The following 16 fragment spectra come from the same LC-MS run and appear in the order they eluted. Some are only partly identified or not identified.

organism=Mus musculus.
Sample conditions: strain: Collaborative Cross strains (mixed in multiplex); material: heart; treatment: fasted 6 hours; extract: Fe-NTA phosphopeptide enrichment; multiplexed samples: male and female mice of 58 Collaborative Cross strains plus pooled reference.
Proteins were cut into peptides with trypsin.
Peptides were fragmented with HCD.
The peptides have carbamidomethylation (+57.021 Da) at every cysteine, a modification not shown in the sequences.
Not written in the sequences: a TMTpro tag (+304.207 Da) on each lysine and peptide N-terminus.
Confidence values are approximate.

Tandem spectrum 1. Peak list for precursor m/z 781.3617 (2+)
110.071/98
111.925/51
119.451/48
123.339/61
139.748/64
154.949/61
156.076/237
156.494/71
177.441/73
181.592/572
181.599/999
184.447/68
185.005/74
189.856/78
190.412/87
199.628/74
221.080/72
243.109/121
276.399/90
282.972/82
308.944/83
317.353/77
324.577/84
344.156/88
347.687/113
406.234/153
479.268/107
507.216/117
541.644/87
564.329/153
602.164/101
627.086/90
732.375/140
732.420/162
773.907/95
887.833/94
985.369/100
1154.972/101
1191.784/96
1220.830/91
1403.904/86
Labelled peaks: 156.076 y1, 243.109 y2, 344.156 y3, 507.216 y4, 564.329 b3, 732.420 b5-H3PO4, 732.375 p-H3PO4++, 110.071 imm(H)
ID: SATVS[+79.9663]PQYTSH
Reliability: very high
Stretches of unproven order: S1-T3, V4-Q7

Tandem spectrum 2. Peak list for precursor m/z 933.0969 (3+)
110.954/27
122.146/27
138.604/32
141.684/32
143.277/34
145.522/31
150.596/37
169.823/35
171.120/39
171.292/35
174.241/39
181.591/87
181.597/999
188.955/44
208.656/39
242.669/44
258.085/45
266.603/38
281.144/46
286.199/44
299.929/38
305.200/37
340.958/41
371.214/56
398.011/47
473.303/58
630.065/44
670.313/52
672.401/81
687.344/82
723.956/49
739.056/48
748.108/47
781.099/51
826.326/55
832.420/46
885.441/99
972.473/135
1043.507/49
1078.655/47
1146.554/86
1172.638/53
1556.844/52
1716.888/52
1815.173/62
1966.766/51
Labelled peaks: 687.344 y6, 885.441 y8, 972.473 y9, 1043.507 y10, 473.303 b2, 672.401 b4, 1146.554 b8, 670.313 y6-NH3
ID: PAAQSEEETATS[+79.9663]PAASPTPQSAER
Reliability: moderate
Competing matches: PAAQSEEETAT[+79.9663]SPAASPTPQSAER - very low; PAAQSEEET[+79.9663]ATSPAASPTPQSAER - very low

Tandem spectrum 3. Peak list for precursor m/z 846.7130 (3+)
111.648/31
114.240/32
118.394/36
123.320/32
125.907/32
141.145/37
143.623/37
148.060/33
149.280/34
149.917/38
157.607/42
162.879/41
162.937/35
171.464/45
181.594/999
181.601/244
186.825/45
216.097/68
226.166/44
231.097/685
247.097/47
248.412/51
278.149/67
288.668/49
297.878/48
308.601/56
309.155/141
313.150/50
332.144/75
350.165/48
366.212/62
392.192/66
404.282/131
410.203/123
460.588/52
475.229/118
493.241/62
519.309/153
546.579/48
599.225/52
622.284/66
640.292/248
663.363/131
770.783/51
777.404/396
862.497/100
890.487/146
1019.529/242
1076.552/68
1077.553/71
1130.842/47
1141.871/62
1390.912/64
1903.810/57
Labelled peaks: 231.097 y2, 332.144 y3, 640.292 y6, 404.282 b1, 519.309 b2, 663.363 b4, 777.404 b5, 890.487 b6, 1019.529 b7, 1076.552 b8, 622.284 y6-H2O, 862.497 a6, 216.097 internal-SQ, 309.155 internal-PPN, 313.150 internal-PNT, 410.203 internal-PPNT, 1077.553 b8 M+1
ID: VDGSNLEGGSQQGPST[+79.9663]PPNTPD
Reliability: low
Competing matches: VDGSNLEGGSQQGPS[+79.9663]TPPNTPD - very low; VDGSNLEGGS[+79.9663]QQGPSTPPNTPD - very low

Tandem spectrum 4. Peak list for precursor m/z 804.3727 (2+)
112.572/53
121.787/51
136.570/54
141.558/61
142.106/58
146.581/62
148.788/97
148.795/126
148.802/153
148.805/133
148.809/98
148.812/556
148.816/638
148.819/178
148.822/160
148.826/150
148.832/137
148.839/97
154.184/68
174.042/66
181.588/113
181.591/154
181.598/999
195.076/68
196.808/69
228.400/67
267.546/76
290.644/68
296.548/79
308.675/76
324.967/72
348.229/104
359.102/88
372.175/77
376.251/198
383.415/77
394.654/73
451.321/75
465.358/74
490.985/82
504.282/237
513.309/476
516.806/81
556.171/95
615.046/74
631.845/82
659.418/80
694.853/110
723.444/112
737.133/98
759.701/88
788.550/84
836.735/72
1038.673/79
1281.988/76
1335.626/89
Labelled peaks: 376.251 b1, 513.309 b2, 723.444 b4, 504.282 b7-H3PO4++
ID: AHPLSQS[+79.9663]FSSY
Reliability: very low
Competing matches: AHPLS[+79.9663]QSFSSY - very low; AHPLSQSFSSY[+79.9663] - very low

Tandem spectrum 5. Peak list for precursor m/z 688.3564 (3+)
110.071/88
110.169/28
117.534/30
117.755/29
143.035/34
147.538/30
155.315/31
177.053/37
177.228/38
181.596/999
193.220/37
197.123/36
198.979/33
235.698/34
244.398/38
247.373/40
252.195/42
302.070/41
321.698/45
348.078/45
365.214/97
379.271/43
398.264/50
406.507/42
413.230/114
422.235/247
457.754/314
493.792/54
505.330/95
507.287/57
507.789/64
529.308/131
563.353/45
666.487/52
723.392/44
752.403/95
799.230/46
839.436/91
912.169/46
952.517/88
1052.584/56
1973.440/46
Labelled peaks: 529.308 y5, 505.330 b2, 321.698 b3++, 365.214 b4++, 422.235 b5++, 457.754 b6++, 507.287 b7++, 752.403 y8-H3PO4, 839.436 y9-H3PO4, 952.517 y10-H3PO4, 413.230 b5-H2O++, 110.071 imm(H), 507.789 b7++ M+1
ID: SLHSNAVISPGS[+79.9663]PSLGR
Reliability: high
Competing matches: SLHSNAVIS[+79.9663]PGSPSLGR - very low
Stretches of unproven order: S1-L2, I8-S12, P13-R17

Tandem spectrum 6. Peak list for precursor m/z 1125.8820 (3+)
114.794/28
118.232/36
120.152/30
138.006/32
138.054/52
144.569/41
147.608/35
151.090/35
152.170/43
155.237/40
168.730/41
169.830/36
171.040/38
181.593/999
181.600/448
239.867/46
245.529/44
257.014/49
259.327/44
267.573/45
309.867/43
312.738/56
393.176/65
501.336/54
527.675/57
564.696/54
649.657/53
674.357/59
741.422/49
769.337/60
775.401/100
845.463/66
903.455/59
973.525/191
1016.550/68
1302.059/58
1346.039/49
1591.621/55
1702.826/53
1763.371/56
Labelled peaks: 674.357 y7, 775.401 y8, 903.455 y9, 1016.550 y10, 501.336 b2, 845.463 b5, 973.525 b6
ID: PVQDTQPPES[+79.9663]PVENSEQLLQTNSGAVAR
Reliability: moderate
Competing matches: PVQDTQPPESPVENS[+79.9663]EQLLQTNSGAVAR - very low

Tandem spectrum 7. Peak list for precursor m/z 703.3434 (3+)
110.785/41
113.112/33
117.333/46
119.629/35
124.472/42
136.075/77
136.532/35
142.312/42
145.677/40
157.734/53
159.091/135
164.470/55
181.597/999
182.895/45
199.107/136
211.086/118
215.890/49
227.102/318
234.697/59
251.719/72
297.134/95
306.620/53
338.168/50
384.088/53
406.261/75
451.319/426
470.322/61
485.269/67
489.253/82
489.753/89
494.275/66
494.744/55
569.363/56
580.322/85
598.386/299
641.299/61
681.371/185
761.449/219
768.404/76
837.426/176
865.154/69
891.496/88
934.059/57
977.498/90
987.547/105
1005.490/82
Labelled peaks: 451.319 y1, 598.386 y2, 761.449 y3, 987.547 y5, 494.275 y5++, 406.261 b1, 580.322 b3, 681.371 b4, 768.404 b5, 485.269 y5-H2O++, 837.426 b6-H3PO4, 136.075 imm(Y), 159.091 imm(W)
ID: TSSTSS[+79.9663]WPEYFK
Reliability: high
Competing matches: TSSTS[+79.9663]SWPEYFK - very low
Stretches of unproven order: S6-W7, P8-E9

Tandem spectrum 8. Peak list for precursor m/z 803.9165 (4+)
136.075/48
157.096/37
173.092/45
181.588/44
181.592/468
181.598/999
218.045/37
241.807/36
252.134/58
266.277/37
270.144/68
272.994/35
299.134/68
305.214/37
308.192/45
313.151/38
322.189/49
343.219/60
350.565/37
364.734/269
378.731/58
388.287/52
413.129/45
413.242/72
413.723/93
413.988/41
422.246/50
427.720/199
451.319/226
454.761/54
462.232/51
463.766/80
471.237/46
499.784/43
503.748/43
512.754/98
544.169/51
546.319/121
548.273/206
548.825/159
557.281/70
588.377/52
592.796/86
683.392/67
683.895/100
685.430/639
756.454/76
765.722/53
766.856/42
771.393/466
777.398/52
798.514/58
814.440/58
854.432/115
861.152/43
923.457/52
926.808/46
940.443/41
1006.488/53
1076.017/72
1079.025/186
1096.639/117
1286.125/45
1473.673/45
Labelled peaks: 451.319 y1, 588.377 y2, 685.430 y3, 343.219 y3++, 798.514 y4, 1096.639 y7, 548.825 y7++, 683.392 y10++, 854.432 b5, 546.319 b3-H3PO4, 756.454 b5-H3PO4, 923.457 b6-H2O, 252.134 internal-PAT-H2O, 270.144 internal-PAT, 299.134 internal-PSN, 305.214 intact tag, 683.895 y10++ M+1
ID: TAS[+79.9663]PLSTAAATMVSSSPATPSNIPHK
Reliability: high
Stretches of unproven order: T1-L5, S6-S16, P17-T19, P20-N22

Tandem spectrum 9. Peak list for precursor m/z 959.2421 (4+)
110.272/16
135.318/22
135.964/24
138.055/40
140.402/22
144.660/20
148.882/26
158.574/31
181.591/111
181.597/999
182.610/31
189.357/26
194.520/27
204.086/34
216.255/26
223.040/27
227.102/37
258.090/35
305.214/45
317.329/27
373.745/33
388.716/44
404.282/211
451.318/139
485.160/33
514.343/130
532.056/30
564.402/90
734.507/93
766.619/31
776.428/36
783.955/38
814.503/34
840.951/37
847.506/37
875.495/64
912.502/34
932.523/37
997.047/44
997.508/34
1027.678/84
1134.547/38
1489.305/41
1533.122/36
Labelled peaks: 451.318 y1, 564.402 y2, 734.507 y4, 1027.678 y7, 514.343 y7++, 404.282 b1, 776.428 b5, 875.495 b6, 932.523 b7, 783.955 y13-H3PO4++, 912.502 y15-H3PO4++, 847.506 a6, 305.214 intact tag
ID: VPM[+15.9949]AGVGGTEGPEQLPAPCPSQTGS[+79.9663]PPVGLIK as its M+1 isotope
Reliability: low
Competing matches: VPM[+15.9949]AGVGGTEGPEQLPAPCPS[+79.9663]QTGSPPVGLIK as its M+1 isotope - very low; VPM[+15.9949]AGVGGTEGPEQLPAPCPSQT[+79.9663]GSPPVGLIK as its M+1 isotope - very low

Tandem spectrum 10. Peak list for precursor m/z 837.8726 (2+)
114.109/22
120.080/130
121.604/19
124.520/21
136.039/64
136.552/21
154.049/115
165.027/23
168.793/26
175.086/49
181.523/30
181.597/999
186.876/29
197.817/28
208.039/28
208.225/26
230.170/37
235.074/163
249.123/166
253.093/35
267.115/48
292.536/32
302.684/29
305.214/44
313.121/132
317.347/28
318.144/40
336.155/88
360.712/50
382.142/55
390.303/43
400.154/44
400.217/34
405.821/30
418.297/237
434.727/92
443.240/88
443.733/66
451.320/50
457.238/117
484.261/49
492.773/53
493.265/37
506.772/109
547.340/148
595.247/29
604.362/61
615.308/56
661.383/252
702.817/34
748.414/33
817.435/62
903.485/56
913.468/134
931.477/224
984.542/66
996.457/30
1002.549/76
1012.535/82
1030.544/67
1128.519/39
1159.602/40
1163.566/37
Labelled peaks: 313.121 y2, 400.154 y3, 418.297 b1, 547.340 b2, 604.362 b3, 661.383 b4, 748.414 b5, 1128.519 b8, 249.123 y2-CH4SO, 336.155 y3-CH4SO, 382.142 y3-H2O, 817.435 b6-H3PO4, 931.477 b7-H3PO4, 1030.544 b8-H3PO4, 390.303 a1, 120.080 imm(F), 305.214 intact tag
ID: IEGGSS[+79.9663]NVFSM[+15.9949]F
Reliability: high
Stretches of unproven order: S6-V8, M11-F12

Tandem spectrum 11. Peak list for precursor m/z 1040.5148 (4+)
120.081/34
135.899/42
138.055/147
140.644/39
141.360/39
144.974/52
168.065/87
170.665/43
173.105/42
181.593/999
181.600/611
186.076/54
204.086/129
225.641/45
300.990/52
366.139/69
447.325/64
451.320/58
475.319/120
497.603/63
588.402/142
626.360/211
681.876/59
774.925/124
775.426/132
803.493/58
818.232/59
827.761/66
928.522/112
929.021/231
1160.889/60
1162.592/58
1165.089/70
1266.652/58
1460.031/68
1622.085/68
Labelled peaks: 626.360 y12++, 774.925 y15++, 928.522 y18++, 475.319 b2, 588.402 b3, 803.493 b5, 1266.652 b10, 681.876 y13-H2O++, 1165.089 y23-NH3++, 447.325 a2, 120.081 imm(F), 775.426 y15++ M+1, 929.021 y18++ M+1
ID: GLLSQN[+0.9840]GSFGPS[+79.9663]PVSGGECSPPLPAEPPGRPLSATLSR
Reliability: low

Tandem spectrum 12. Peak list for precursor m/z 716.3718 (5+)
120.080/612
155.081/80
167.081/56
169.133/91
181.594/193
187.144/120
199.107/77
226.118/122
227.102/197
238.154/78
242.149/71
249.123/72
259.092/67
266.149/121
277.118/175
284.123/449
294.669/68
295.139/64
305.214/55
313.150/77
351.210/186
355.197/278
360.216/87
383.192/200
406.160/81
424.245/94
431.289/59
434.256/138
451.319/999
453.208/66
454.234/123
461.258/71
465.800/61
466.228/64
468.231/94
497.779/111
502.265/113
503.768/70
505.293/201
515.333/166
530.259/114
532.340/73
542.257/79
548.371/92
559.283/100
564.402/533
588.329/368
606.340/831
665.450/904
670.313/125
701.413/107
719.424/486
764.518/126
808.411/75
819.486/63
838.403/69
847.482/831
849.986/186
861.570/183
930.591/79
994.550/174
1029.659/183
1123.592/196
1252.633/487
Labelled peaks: 451.319 y1, 564.402 y2, 665.450 y3, 764.518 y4, 861.570 y5, 431.289 y5++, 434.256 b1, 505.293 b2, 606.340 b3, 719.424 b4, 847.482 b5, 994.550 b6, 1123.592 b7, 1252.633 b8, 930.591 y6-H3PO4, 465.800 y6-H3PO4++, 1029.659 y7-H3PO4, 515.333 y7-H3PO4++, 849.986 y15-H3PO4++, 588.329 b3-H2O, 701.413 b4-H2O, 819.486 a5, 155.081 internal-PG, 199.107 internal-EP-CO, 226.118 internal-PGA, 227.102 internal-EP, 242.149 internal-LQ, 249.123 internal-FE-CO, 259.092 internal-EE, 277.118 internal-FE, 284.123 internal-PEG, 313.150 internal-PGAS, 383.192 internal-PEGV, 406.160 internal-FEE, 530.259 internal-PEGVF, 120.080 imm(F), 305.214 intact tag
ID: EATLQFEEPEGVFPGASSAAQVS[+79.9663]PVTIK
Reliability: very high
Stretches of unproven order: P9-S23

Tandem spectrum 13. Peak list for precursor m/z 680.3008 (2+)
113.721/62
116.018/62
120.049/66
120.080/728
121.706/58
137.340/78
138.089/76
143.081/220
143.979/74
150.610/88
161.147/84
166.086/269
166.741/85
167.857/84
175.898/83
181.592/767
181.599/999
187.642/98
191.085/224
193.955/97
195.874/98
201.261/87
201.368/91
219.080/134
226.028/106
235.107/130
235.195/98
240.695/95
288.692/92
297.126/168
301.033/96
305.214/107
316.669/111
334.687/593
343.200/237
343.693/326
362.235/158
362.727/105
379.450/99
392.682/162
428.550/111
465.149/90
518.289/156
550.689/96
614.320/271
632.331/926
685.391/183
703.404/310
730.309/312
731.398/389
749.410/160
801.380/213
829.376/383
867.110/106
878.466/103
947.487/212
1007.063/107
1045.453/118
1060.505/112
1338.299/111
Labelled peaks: 166.086 y1, 297.126 y2, 362.235 b1, 730.309 b4, 829.376 b5, 518.289 b3-H3PO4, 632.331 b4-H3PO4, 731.398 b5-H3PO4, 878.466 b6-H3PO4, 801.380 a5, 120.080 imm(F), 305.214 intact tag
ID: GSS[+79.9663]NVFSMF
Reliability: low
Competing matches: GS[+79.9663]SNVFSMF - low

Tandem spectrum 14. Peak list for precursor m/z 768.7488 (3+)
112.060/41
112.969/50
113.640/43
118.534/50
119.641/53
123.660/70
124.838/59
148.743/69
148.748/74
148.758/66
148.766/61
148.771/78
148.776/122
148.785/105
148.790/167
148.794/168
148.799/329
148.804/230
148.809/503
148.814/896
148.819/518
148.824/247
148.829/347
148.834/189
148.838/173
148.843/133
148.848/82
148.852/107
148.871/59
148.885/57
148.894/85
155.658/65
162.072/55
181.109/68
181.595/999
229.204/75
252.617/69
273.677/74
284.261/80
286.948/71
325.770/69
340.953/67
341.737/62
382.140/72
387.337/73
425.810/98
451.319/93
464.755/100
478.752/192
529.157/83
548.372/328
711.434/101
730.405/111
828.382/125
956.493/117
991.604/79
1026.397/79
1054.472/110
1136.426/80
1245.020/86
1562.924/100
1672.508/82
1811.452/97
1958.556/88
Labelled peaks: 451.319 y1, 548.372 y2, 711.434 y3, 828.382 b5, 1054.472 b7, 730.405 b5-H3PO4, 956.493 b7-H3PO4
ID: AIGS[+79.9663]DPELLEALYPK
Reliability: high
Stretches of unproven order: A1-D5, P6-E7, L8-L12

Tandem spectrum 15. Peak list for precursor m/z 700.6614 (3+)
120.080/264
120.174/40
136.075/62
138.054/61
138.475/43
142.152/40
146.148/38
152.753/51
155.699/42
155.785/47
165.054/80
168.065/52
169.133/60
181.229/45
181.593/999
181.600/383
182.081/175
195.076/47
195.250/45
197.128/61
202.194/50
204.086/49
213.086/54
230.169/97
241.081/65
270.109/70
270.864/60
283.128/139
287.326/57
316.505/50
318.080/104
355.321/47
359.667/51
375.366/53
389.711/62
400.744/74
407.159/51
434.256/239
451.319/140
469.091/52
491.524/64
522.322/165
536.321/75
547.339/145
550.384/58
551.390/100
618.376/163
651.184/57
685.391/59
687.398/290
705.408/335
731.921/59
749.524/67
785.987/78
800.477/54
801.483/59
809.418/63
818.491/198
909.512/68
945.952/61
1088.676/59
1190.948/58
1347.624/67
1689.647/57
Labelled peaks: 182.081 y1, 283.128 y2, 434.256 b1, 547.339 b2, 618.376 b3, 705.408 b4, 818.491 b5, 687.398 b4-H2O, 800.477 b5-H2O, 120.080 imm(F), 136.075 imm(Y)
ID: EIASLLS[+79.9663]AEEDFQTY
Reliability: very high
Stretches of unproven order: L6-Q13

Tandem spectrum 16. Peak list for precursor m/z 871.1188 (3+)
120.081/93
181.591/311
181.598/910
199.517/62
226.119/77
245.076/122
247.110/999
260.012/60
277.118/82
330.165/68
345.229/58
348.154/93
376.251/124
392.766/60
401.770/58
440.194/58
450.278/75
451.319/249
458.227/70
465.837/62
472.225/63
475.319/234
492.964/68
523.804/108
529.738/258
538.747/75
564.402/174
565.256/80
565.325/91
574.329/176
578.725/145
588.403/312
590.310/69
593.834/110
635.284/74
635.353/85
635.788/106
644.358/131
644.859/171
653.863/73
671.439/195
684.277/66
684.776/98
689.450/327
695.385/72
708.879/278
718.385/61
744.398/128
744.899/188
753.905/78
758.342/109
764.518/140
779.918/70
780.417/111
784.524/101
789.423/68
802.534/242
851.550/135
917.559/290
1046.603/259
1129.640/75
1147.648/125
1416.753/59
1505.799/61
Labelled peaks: 247.110 y2, 376.251 b1, 475.319 b2, 588.403 b3, 689.450 b4, 802.534 b5, 917.559 b6, 1046.603 b7, 1147.648 b8, 1505.799 b12, 671.439 b4-H2O, 784.524 b5-H2O, 1129.640 b8-H2O, 1416.753 b11-H2O, 330.165 internal-TID, 348.154 internal-FEA, 120.081 imm(F)
ID: AVLTIDETGTEAAAATVFEAVPM
Reliability: high
Stretches of unproven order: G9-A12, A13-V21, P22-M23